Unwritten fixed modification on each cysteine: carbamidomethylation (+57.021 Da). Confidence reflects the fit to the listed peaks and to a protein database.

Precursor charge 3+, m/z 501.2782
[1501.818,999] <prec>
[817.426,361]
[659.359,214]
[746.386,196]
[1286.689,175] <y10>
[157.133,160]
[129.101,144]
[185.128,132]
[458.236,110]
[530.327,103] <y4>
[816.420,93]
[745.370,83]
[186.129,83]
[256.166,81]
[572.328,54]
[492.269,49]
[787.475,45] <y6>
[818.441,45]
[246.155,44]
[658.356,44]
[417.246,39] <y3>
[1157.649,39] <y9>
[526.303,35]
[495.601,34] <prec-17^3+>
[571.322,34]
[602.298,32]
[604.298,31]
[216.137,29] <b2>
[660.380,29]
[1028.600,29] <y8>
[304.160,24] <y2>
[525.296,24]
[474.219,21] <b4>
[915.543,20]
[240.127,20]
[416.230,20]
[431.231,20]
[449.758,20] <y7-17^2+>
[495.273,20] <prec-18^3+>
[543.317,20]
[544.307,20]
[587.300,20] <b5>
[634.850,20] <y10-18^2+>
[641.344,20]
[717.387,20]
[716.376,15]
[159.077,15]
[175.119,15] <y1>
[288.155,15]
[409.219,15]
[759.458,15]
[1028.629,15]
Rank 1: SKEEIQKELLER - 99%
PTMs: none; Theoretical neutral mass: 1500.8148 Da; Error: -1.3 ppm; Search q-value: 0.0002; Observed mass: 1500.813 Da; Residues whose order the peaks leave open: S1-K2, K7-E8
Probable co-eluting peptide: ALASSLPDAR (2+, m/z 500.78): 185.128: b2, 246.155: y2, 256.166: b3, 458.236: y4, 571.322: y5, 816.420: y8

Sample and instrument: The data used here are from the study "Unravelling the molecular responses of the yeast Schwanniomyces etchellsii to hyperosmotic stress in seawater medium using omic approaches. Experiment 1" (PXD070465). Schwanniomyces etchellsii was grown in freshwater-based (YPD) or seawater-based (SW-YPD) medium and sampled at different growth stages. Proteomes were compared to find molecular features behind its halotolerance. Experimental condition: organism: Schwanniomyces etchellsii; strain: CECT 11406; material: yeast cells. Enzyme used for proteolysis: trypsin. Recorded on TripleTOF 6600+.